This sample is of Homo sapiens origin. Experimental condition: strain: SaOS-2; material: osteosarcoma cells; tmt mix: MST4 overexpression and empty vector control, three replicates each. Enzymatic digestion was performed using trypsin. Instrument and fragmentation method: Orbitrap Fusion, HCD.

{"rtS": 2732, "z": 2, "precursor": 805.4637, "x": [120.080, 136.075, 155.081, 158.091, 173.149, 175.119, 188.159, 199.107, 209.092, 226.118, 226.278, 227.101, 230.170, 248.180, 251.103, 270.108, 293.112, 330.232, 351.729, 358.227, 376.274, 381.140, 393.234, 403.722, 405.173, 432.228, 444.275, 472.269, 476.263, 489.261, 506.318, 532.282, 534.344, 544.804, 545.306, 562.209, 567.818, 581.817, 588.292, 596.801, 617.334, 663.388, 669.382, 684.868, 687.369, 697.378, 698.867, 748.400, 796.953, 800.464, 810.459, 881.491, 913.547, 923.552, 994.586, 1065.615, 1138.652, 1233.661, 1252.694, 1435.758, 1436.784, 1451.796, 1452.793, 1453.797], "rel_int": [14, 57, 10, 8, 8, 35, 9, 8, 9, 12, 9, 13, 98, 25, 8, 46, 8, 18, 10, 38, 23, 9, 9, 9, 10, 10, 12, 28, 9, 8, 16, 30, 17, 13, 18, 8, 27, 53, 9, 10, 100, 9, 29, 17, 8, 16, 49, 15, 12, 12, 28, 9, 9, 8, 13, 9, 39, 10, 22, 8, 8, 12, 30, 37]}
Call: [TMT6plex]-QNPQILAALQER
How sure: 99%
Formula: C67[13C]4H121N20[15N]O21 | Theoretical neutral mass: 1608.9150 Da | Mass error: -1.4 ppm | Intensity explained: 37% | Bonds covered: 9 of 11 | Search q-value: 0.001 | Source protein: Nucleosome assembly protein 1-like 1 (NAP1L1, P55209) | Protein's organism: Homo sapiens | Residues whose order the peaks leave open: P3-Q4, Q10-E11
Fragment annotation:
158.091 → y1-NH3
175.119 → y1
230.170 → intact tag
330.232 → a1
358.227 → b1
432.228 → y3
444.275 → a2
472.269 → b2
545.306 → y4
669.382 → a4
687.369 → y6
697.378 → b4
796.953 → precursor-NH3++
800.464 → y7
810.459 → b5
913.547 → y8
923.552 → b6
994.586 → b7
1065.615 → b8
1138.652 → y10
1252.694 → y11